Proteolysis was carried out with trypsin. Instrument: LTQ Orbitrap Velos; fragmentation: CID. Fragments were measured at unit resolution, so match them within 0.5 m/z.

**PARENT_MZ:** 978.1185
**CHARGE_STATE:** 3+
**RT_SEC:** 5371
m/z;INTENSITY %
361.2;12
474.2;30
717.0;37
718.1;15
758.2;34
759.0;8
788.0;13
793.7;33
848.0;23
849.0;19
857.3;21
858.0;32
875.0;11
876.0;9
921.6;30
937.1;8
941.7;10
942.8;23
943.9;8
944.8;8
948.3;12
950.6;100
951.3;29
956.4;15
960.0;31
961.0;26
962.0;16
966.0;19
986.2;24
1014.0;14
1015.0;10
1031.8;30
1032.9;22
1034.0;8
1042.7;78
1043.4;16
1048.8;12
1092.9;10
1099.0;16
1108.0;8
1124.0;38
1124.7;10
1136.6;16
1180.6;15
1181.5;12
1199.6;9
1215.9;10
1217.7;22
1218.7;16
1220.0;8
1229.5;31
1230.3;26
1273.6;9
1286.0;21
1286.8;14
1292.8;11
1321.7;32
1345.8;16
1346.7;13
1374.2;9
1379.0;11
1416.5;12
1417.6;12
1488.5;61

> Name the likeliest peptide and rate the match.
LATTGQLYLAWQAGM[Oxidation]DM[Oxidation]C[Propionamide]SAGWLADR
Match probability: 99%

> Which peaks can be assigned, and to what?
950.6 → y16++
1042.7 → y18++
1124.0 → y19++
717.0 → y6
758.2 → y13++
793.7 → y14++
1321.7 → b24++
858.0 → y15++
474.2 → y4
986.2 → y17++
857.3 → y8-H2O
718.1 → y6 13C
788.0 → y7
1417.6 → b13
361.2 → y3
1273.6 → y22++